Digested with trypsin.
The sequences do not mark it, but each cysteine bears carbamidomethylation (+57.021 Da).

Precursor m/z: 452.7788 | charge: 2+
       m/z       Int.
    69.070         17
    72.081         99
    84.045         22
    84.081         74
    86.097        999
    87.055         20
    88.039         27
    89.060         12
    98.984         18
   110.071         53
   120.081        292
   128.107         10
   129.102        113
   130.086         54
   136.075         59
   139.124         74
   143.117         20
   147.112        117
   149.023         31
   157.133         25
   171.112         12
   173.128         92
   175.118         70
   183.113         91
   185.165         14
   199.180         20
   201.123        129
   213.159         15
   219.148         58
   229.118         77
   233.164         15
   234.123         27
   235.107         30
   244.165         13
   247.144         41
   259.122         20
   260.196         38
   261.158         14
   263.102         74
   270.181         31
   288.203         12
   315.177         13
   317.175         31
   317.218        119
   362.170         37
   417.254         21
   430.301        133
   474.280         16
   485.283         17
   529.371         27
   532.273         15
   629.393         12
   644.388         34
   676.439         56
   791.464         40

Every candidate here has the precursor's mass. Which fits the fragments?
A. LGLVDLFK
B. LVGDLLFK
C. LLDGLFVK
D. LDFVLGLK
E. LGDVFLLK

Answer: D

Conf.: very strong
Assigned peaks:
72.081,imm. V
84.081,imm. K-NH3
86.097,imm. L/I
88.039,imm. D
120.081,imm. F
129.102,y1-H2O
130.086,y1-NH3
143.117,internal LG-CO
147.112,y1
171.112,internal LG
185.165,internal VL-CO
201.123,a2
213.159,internal VL
219.148,internal FV-CO
229.118,b2
235.107,internal DF-CO
247.144,internal FV
260.196,y2
263.102,internal DF
270.181,internal VLG
317.218,y3
362.170,internal DFV
430.301,y4
529.371,y5
676.439,y6
791.464,y7